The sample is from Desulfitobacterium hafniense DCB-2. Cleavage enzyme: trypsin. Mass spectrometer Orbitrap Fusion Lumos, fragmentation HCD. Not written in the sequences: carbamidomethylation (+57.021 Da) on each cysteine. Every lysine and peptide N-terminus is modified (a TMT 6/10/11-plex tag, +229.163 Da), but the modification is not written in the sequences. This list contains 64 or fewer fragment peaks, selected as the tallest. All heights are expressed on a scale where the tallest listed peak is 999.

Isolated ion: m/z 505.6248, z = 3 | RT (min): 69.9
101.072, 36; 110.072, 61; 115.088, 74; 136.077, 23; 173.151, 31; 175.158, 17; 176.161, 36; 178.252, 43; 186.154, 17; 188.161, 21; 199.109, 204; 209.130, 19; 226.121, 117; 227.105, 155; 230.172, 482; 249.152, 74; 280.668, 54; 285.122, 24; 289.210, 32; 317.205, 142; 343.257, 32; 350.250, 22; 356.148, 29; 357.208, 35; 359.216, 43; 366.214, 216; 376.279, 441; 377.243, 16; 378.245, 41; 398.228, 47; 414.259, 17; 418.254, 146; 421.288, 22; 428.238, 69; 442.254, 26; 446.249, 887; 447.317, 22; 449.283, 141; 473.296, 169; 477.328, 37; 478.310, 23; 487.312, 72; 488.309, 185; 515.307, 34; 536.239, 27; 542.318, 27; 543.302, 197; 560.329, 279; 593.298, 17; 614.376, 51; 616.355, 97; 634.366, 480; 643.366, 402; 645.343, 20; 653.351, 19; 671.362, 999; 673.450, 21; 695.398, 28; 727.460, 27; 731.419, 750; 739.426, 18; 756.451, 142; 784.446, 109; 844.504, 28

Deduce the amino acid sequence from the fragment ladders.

Precursor m/z 505.6248 at 3+ works out to 1513.853 Da neutral mass.

We read the y series from the C-terminus, starting from water plus a proton (19.018):
y1 376.279: +357.261 = K(+229.16)
y3 634.366: +258.087 = a mass that would fit E + E
y4 731.419: +97.053 = P
y5 844.504: +113.085 = L/I
Gap from the last y ion to MH+: 670.36 = a gap that this step does not resolve

b ions, from the N-terminus, starting at a proton (1.007):
b1 317.205: +316.198 = S with the terminal +229.16
b2 446.249: +129.044 = E
b3 543.302: +97.053 = P
b4 671.362: +128.060 = Q
b5 784.446: +113.084 = L/I

What the steps support is SEPQLP<gap 258.087>K; they leave the rest open. Mass does not tell L from I, so L stands for either.

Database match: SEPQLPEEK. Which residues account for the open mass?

EE weighs 258.085, for the gap of 258.087.
The whole peptide comes to 1513.839 Da, against 1513.853 measured.

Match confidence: 0.99
Labelled peaks:
b4+: 671.362
b2+: 446.249
y4+: 731.419
whole tag: 230.172
y3+: 634.366
y1+: 376.279
a4+: 643.366
y4++: 366.214
internal EP-CO: 199.109
b3+: 543.302
internal EP: 227.105
a2+: 418.254
a5+: 756.451
b1+: 317.205
internal PQ: 226.121
b5+: 784.446
y3-H2O+: 616.355
y2-H2O+: 487.312
b2-H2O+: 428.238
Q immonium: 101.072
y4-H2O++: 357.208
a3+: 515.307
a1+: 289.210
internal PEE: 356.148
y5+: 844.504
b4-H2O+: 653.351